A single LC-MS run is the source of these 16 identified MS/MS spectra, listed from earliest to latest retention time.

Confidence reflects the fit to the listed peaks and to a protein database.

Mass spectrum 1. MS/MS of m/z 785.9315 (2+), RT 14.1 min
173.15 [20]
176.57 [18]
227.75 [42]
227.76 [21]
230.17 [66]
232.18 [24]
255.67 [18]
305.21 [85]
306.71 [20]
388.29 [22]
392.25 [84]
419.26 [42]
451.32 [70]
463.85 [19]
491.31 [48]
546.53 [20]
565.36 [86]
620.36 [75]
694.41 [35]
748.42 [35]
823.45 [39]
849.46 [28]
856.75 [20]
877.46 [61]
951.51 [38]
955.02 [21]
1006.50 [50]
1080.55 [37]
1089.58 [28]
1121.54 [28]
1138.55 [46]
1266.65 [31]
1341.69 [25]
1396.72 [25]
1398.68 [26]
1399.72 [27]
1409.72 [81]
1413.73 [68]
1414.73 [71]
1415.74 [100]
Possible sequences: {"[+304.2071]-SVEQEENK[+304.2071]": "almost certain, 99%"}
Molecular formula: C54[13C]14H113N13[15N]4O24
Cleavages seen: 7 of 7
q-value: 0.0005
Precursor neutral mass: 1569.848 Da
Annotation:
451.32  y1
565.36  y2
694.41  y3
823.45  y4
951.51  y5
1080.55  y6
392.25  b1
491.31  b2
620.36  b3
748.42  b4
877.46  b5
1006.50  b6
849.46  a5
305.21  intact tag

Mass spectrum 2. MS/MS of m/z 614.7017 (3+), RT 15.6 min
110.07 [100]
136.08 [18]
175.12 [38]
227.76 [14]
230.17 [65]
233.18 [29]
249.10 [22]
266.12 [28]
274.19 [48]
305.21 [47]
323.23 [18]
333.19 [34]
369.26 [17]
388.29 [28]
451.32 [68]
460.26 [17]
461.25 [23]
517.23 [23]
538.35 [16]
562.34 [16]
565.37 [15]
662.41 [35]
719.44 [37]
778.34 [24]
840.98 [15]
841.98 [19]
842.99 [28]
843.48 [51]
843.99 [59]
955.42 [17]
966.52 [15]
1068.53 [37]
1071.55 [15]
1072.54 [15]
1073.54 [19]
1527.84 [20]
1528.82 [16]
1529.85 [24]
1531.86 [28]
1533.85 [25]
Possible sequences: {"[+304.2071]-K[+304.2071]GEAEGPGGK[+304.2071]": "almost certain, 99%"}
Molecular formula: C62[13C]21H139N15[15N]6O24
Cleavages seen: 6 of 9
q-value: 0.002
Precursor neutral mass: 1841.083 Da
Annotation:
451.32  y1
565.37  y3
662.41  y4
719.44  y5
460.26  y7^2
369.26  b1^2
562.34  b5^2
305.21  intact tag

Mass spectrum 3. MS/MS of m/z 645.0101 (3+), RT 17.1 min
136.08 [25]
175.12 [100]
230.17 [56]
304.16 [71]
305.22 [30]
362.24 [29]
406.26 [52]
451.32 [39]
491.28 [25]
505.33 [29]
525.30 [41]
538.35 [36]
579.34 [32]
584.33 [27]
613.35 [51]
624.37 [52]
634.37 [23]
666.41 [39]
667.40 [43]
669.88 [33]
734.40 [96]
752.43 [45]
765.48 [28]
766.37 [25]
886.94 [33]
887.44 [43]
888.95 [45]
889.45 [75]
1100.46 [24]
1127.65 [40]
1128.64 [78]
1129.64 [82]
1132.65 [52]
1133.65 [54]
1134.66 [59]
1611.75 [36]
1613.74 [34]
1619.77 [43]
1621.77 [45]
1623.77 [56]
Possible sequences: {"[+304.2071]-GDK[+304.2071]EEVAYEER": "highly likely, 90%"}
Molecular formula: C71[13C]14H135N17[15N]4O29
Cleavages seen: 4 of 10
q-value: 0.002
Precursor neutral mass: 1932.008 Da
Annotation:
175.12  y1
304.16  y2
766.37  y6
362.24  b1
584.33  b5^2
136.08  immonium Y
305.22  intact tag

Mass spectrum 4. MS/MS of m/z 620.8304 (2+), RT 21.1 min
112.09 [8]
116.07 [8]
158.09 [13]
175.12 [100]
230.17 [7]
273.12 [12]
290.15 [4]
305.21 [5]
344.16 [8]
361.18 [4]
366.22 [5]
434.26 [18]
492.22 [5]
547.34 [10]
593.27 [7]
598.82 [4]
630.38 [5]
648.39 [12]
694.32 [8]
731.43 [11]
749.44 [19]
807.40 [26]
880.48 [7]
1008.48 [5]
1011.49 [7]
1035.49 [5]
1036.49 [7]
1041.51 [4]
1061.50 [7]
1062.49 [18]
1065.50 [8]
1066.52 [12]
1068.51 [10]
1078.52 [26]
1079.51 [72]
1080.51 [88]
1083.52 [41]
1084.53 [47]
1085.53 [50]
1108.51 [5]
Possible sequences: {"[+304.2071]-EITTMADR": "almost certain, 99%"}
Molecular formula: C45[13C]7H90N12[15N]2O18S
Cleavages seen: 7 of 7
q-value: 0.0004
Precursor neutral mass: 1239.646 Da
Annotation:
175.12  y1
290.15  y2
361.18  y3
492.22  y4
593.27  y5
694.32  y6
807.40  y7
434.26  b1
547.34  b2
648.39  b3
749.44  b4
880.48  b5
158.09  y1-17
273.12  y2-17
344.16  y3-17
630.38  b3-18
731.43  b4-18
112.09  immonium R-17
305.21  intact tag

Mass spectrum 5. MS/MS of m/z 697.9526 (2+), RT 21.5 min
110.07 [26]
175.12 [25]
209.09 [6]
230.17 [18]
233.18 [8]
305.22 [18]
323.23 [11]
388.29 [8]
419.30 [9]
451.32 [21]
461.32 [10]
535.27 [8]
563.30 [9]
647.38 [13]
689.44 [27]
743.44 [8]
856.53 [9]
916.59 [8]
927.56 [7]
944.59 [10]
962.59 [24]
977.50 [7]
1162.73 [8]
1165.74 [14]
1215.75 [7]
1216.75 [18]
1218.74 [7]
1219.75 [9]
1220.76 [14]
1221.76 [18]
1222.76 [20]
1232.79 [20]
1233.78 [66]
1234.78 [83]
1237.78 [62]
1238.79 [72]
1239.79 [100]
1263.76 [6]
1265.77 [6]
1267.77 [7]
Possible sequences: {"[+304.2071]-RGEIIAK[+304.2071]": "highly likely, 85%"}
Molecular formula: C50[13C]14H113N13[15N]4O16
Cleavages seen: 3 of 6
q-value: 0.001
Precursor neutral mass: 1393.891 Da
Annotation:
451.32  y1
461.32  b1
647.38  b3
944.59  b6
916.59  y6-18
743.44  b4-17
856.53  b5-17
927.56  b6-17
689.44  precursor-17^2
305.22  intact tag

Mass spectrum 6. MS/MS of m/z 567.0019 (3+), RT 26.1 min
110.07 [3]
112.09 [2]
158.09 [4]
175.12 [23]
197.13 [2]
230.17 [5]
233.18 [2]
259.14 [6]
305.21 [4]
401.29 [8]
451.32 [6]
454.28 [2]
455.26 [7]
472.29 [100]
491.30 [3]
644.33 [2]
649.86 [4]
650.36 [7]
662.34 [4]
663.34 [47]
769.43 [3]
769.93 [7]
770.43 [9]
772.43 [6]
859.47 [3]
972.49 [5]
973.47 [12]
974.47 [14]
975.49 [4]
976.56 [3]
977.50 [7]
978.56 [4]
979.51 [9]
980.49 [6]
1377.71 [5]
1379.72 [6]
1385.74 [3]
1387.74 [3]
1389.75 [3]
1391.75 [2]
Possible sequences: {"[+304.2071]-SK[+304.2071]TEEDILR": "highly likely, 90%"}
Molecular formula: C61[13C]14H129N15[15N]4O24
Cleavages seen: 2 of 8
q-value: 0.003
Precursor neutral mass: 1697.984 Da
Annotation:
175.12  y1
401.29  y3
649.86  b6^2
158.09  y1-17
112.09  immonium R-17
305.21  intact tag
Likely interfering peptide: [+304.2071]-WGDPVTR, charge 2, m/z 567.82; its peaks: y4 472.29, y6 644.33, b3 663.34, b5 859.47

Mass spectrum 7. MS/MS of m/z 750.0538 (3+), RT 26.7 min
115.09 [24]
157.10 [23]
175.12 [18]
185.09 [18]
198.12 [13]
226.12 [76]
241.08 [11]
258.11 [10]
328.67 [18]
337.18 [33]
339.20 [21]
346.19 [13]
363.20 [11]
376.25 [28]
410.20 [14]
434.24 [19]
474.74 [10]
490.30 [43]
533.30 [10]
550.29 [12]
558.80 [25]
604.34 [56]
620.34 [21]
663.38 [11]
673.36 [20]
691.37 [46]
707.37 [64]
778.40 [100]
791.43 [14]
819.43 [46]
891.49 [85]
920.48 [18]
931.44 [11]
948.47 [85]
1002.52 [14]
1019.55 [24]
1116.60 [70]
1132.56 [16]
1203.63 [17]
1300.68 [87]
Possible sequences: {"[+304.2071]-ANNSQEPSPQLASSVASTR": "almost certain, 99%"}
Molecular formula: C86[13C]7H155N27[15N]2O35
Cleavages seen: 17 of 18
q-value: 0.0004
Precursor neutral mass: 2247.140 Da
Annotation:
175.12  y1
363.20  y3
434.24  y4
533.30  y5
620.34  y6
707.37  y7
778.40  y8
891.49  y9
1019.55  y10
1116.60  y11
558.80  y11^2
1203.63  y12
1300.68  y13
376.25  b1
490.30  b2
604.34  b3
691.37  b4
819.43  b5
948.47  b6
1132.56  b8
1002.52  y10-17
550.29  y11-17^2
673.36  b4-18
931.44  b6-17
663.38  a4
791.43  a5
920.48  a6
157.10  internal-PS-28
185.09  internal-PS
198.12  internal-PQ-28
226.12  internal-PQ
258.11  internal-QE
339.20  internal-PQL
410.20  internal-PSPQ

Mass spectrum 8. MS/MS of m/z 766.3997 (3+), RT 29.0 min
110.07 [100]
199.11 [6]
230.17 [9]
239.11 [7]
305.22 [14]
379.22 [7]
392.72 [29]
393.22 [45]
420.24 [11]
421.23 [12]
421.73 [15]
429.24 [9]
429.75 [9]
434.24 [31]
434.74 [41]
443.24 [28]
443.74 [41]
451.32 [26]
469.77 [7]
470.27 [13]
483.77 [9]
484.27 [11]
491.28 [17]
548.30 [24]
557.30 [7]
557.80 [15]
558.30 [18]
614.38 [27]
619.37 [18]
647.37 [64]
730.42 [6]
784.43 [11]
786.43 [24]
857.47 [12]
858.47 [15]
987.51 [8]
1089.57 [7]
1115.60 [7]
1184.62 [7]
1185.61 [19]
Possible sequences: {"[+304.2071]-ADGVHTVEPTEAGDYK[+304.2071]": "almost certain, 99%"}
Molecular formula: C88[13C]14H159N21[15N]4O34
Cleavages seen: 10 of 15
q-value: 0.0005
Precursor neutral mass: 2296.177 Da
Annotation:
451.32  y1
614.38  y2
786.43  y4
857.47  y5
429.24  y5^2
1184.62  y8
491.28  b2
548.30  b3
647.37  b4
784.43  b5
392.72  b5^2
443.24  b6^2
557.30  b8^2
434.24  b6-18^2
483.77  b7-18^2
619.37  a4
199.11  internal-PT
239.11  internal-HT
110.07  immonium H
305.22  intact tag
429.75  y5^2 isotope

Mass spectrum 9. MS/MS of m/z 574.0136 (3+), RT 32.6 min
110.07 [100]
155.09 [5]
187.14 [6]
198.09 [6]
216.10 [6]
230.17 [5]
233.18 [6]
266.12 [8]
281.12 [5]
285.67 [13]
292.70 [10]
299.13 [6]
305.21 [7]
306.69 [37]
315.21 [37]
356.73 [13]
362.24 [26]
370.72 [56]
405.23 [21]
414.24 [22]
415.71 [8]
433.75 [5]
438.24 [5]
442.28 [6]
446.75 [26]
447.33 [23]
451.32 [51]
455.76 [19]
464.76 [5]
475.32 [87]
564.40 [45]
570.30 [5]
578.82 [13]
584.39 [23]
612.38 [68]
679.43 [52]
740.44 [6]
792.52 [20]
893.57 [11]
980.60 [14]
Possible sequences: {"[+304.2071]-GIHQSTIDLK[+304.2071]": "almost certain, 99%"}
Molecular formula: C64[13C]14H132N16[15N]4O22
Cleavages seen: 9 of 9
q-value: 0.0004
Precursor neutral mass: 1719.019 Da
Annotation:
451.32  y1
564.40  y2
679.43  y3
792.52  y4
893.57  y5
980.60  y6
362.24  b1
475.32  b2
612.38  b3
306.69  b3^2
740.44  b4
370.72  b4^2
414.24  b5^2
464.76  b6^2
578.82  b8^2
405.23  b5-18^2
455.76  b6-18^2
447.33  a2
584.39  a3
198.09  internal-QS-18
216.10  internal-QS
266.12  internal-HQ
110.07  immonium H
305.21  intact tag

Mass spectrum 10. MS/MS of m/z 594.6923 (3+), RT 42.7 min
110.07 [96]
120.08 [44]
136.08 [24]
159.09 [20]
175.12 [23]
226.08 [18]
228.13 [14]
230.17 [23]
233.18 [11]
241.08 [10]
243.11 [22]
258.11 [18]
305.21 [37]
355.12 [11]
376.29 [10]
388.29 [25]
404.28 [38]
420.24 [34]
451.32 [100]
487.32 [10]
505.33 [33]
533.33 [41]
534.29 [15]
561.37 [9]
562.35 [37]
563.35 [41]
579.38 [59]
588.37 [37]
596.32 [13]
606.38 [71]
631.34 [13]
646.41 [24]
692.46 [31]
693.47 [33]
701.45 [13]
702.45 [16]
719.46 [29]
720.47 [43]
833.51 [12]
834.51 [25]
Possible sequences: {"[+304.2071]-VTTINQEIQK[+304.2071]": "almost certain, 99%"}
Molecular formula: C66[13C]14H138N16[15N]4O24
Cleavages seen: 8 of 9
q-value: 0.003
Precursor neutral mass: 1781.055 Da
Annotation:
451.32  y1
579.38  y2
692.46  y3
404.28  b1
505.33  b2
606.38  b3
719.46  b4
833.51  b5
561.37  y2-18
562.35  y2-17
487.32  b2-18
588.37  b3-18
701.45  b4-18
376.29  a1
228.13  internal-IN
243.11  internal-NQ
258.11  internal-QE
305.21  intact tag

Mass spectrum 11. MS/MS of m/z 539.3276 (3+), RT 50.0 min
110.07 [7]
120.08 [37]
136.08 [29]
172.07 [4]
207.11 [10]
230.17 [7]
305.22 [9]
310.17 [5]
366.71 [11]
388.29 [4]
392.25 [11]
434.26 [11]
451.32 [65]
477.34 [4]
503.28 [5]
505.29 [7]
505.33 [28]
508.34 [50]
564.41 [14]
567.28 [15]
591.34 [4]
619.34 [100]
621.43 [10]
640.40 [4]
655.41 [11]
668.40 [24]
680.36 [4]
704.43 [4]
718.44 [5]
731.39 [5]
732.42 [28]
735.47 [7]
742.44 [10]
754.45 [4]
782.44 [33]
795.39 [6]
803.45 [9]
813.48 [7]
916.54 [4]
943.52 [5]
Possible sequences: {"[+304.2071]-SLYNVNGLK[+304.2071]": "almost certain, 99%"}
Molecular formula: C61[13C]14H124N14[15N]4O20
Cleavages seen: 8 of 8
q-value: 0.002
Precursor neutral mass: 1614.961 Da
Annotation:
451.32  y1
564.41  y2
621.43  y3
735.47  y4
392.25  b1
505.33  b2
668.40  b3
782.44  b4
718.44  y4-17
477.34  a2
640.40  a3
754.45  a4
136.08  immonium Y
305.22  intact tag

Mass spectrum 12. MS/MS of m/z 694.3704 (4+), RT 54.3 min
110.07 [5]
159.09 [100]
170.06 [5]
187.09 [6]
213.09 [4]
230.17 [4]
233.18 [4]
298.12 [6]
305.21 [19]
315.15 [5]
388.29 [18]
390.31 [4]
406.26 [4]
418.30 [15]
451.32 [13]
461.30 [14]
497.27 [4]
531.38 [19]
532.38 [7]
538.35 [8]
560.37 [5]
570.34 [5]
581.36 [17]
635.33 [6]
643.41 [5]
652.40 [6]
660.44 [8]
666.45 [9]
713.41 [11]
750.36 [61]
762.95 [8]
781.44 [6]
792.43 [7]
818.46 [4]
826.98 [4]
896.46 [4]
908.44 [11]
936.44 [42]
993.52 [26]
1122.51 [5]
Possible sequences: {"[+304.2071]-TNDDWWQVK[+304.2071]PDENSK[+304.2071]": "almost certain, 99%"}
Molecular formula: C105[13C]21H191N25[15N]6O38
Cleavages seen: 13 of 14
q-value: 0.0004
Precursor neutral mass: 2773.452 Da
Annotation:
451.32  y1
538.35  y2
652.40  y3
781.44  y4
896.46  y5
993.52  y6
497.27  y6^2
713.41  y7^2
762.95  y8^2
826.98  y9^2
406.26  b1
635.33  b3
750.36  b4
936.44  b5
1122.51  b6
818.46  y9-17^2
908.44  a5
213.09  internal-PD
315.15  internal-WQ
532.38  internal-VK[+304.2071]
660.44  internal-QVK[+304.2071]
159.09  immonium W
305.21  intact tag

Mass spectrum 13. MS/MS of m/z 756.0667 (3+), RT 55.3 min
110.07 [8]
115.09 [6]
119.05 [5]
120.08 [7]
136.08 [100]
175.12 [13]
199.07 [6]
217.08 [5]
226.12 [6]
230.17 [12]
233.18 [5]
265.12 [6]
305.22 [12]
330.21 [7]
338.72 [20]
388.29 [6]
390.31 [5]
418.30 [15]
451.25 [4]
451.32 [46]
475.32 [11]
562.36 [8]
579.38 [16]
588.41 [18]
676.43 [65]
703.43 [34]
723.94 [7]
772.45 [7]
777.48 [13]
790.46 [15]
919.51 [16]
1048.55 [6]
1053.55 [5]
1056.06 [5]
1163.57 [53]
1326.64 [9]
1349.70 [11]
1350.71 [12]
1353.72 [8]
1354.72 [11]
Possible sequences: {"[+304.2071]-LGLDSEEDYYTPQK[+304.2071]": "almost certain, 99%"}
Molecular formula: C89[13C]14H158N18[15N]4O34
Cleavages seen: 13 of 13
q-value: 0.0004
Precursor neutral mass: 2265.178 Da
Annotation:
451.32  y1
579.38  y2
676.43  y3
338.72  y3^2
777.48  y4
418.30  b1
475.32  b2
588.41  b3
703.43  b4
790.46  b5
919.51  b6
1048.55  b7
1163.57  b8
1326.64  b9
562.36  y2-17
330.21  y3-17^2
772.45  b5-18
390.31  a1
199.07  internal-SE-18
217.08  internal-SE
226.12  internal-PQ
265.12  internal-YT
136.08  immonium Y
305.22  intact tag

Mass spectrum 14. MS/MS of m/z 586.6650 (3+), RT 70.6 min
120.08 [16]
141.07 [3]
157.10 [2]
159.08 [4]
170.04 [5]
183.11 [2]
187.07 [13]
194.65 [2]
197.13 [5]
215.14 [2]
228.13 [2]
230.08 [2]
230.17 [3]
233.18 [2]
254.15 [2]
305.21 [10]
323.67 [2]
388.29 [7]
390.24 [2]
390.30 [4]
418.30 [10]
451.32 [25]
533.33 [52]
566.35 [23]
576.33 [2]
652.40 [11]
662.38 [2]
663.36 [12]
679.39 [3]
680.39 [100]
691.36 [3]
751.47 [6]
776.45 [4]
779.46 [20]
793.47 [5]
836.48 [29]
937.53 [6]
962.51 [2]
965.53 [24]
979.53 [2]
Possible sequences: {"[+304.2071]-IDFVGELNDK[+304.2071]": "highly likely, 90%"}
Molecular formula: C67[13C]14H130N14[15N]4O24
Cleavages seen: 8 of 9
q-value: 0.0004
Precursor neutral mass: 1756.973 Da
Annotation:
451.32  y1
566.35  y2
793.47  y4
979.53  y6
418.30  b1
533.33  b2
680.39  b3
779.46  b4
836.48  b5
965.53  b6
663.36  y3-17
776.45  y4-17
962.51  y6-17
662.38  b3-18
390.30  a1
652.40  a3
751.47  a4
937.53  a6
157.10  internal-VG
159.08  internal-GE-28
187.07  internal-GE
228.13  internal-LN
230.08  internal-ND
120.08  immonium F
305.21  intact tag

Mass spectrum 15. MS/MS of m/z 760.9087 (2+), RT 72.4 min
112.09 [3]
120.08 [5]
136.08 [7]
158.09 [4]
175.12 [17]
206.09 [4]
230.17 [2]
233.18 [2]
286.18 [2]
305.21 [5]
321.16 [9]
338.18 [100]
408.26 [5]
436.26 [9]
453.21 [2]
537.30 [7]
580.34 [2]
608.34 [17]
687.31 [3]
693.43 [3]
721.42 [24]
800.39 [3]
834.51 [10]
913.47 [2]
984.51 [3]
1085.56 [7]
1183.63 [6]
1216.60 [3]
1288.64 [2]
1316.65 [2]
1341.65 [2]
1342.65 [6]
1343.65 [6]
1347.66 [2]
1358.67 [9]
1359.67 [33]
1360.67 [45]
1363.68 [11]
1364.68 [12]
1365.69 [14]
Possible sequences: {"[+304.2071]-MTAIIFSDYR": "almost certain, 99%"}
Molecular formula: C63[13C]7H110N14[15N]2O19S
Cleavages seen: 8 of 9
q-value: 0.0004
Precursor neutral mass: 1519.803 Da
Annotation:
175.12  y1
338.18  y2
453.21  y3
687.31  y5
800.39  y6
913.47  y7
984.51  y8
1085.56  y9
436.26  b1
537.30  b2
608.34  b3
721.42  b4
834.51  b5
1183.63  b8
158.09  y1-17
321.16  y2-17
408.26  a1
580.34  a3
693.43  a4
286.18  internal-TAI
112.09  immonium R-17
120.08  immonium F
136.08  immonium Y
305.21  intact tag

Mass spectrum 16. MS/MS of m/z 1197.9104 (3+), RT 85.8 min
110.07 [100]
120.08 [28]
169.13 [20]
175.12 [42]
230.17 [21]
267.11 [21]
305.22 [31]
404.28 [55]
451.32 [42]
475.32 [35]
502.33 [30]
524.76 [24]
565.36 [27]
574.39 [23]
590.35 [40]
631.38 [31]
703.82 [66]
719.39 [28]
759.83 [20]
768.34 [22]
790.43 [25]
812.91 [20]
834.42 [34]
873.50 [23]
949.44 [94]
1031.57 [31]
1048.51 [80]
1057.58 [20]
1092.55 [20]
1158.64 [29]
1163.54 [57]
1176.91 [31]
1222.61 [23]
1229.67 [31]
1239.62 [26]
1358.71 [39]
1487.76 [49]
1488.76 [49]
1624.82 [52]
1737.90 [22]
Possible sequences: {"[+304.2071]-VADEDDVDNEEAALLHEEATM[+15.9949]TIEELLTR": "highly likely, 90%"}
Molecular formula: C144[13C]7H244N36[15N]2O60S
Cleavages seen: 12 of 28
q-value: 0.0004
Precursor neutral mass: 3590.709 Da
Annotation:
175.12  y1
502.33  y4
631.38  y5
873.50  y7
404.28  b1
475.32  b2
590.35  b3
719.39  b4
834.42  b5
949.44  b6
1048.51  b7
1163.54  b8
1057.58  y9-64
1158.64  y10-64
1229.67  y11-64
1358.71  y12-64
1487.76  y13-64
1624.82  y14-64
1737.90  y15-64
267.11  internal-HE
110.07  immonium H
305.22  intact tag
1488.76  y13-64 isotope

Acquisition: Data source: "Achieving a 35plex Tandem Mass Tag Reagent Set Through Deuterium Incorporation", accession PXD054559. The sample is from Homo sapiens. The sample: material: cells. Enzyme: trypsin. The technique used to fragment the peptides was HCD.